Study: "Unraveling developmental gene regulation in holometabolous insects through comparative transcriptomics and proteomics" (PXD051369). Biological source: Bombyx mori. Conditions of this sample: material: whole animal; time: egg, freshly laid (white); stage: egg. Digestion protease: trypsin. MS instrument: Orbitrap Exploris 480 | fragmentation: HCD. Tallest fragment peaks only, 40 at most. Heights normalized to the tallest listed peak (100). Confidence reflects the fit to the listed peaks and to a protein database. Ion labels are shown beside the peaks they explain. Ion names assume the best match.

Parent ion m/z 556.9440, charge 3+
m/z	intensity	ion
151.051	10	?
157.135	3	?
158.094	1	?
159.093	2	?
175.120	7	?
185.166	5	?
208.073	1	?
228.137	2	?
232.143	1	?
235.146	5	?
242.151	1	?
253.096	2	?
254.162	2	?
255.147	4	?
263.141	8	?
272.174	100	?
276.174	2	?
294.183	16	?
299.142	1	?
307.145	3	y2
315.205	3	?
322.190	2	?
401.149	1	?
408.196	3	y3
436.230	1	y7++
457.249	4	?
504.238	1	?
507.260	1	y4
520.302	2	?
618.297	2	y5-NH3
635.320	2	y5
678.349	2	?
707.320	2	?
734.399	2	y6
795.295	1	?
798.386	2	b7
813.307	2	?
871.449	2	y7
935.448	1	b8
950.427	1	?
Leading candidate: AGDYKIQHVQVTC[Carbamidomethyl]K with a sodium ion in place of a proton (+21.982 Da) (unlocalised) (uncertain)
Neutral mass: 1667.810 Da